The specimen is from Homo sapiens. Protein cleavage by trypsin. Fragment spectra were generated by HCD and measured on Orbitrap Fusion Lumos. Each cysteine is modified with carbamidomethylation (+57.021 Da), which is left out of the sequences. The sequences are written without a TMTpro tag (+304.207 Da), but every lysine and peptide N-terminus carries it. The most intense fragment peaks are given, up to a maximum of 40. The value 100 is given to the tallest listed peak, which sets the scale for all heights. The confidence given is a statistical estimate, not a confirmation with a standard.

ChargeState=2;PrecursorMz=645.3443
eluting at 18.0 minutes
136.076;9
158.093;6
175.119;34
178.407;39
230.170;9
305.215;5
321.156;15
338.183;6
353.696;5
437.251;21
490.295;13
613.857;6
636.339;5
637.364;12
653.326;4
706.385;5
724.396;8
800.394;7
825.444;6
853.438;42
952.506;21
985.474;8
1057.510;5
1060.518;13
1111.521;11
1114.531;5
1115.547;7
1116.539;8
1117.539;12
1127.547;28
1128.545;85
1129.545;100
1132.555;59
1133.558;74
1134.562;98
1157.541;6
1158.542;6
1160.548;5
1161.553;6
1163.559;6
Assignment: GQFSEVYR
Estimated probability: 0.99
PTMs: only the fixed ones
Calculated mass: 1288.6736 Da
Mass error: +0.3 ppm
Bonds covered: 6 of 7
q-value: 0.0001
Protein match: Serine/threonine-protein kinase Nek7 (NEK7, Q8TDX7)
Position in protein: 43-50
Neutral mass: 1288.674 Da
Peaks accounted for: 136.08 imm Y; 158.09 y1-NH3; 175.12 y1; 305.22 tag ion; 321.16 y2-NH3; 338.18 y2; 437.25 y3; 490.30 b2; 636.34 p-H2O^2; 637.36 b3; 653.33 y5; 706.39 b4-H2O; 724.40 b4; 800.39 y6; 825.44 a5; 853.44 b5; 952.51 b6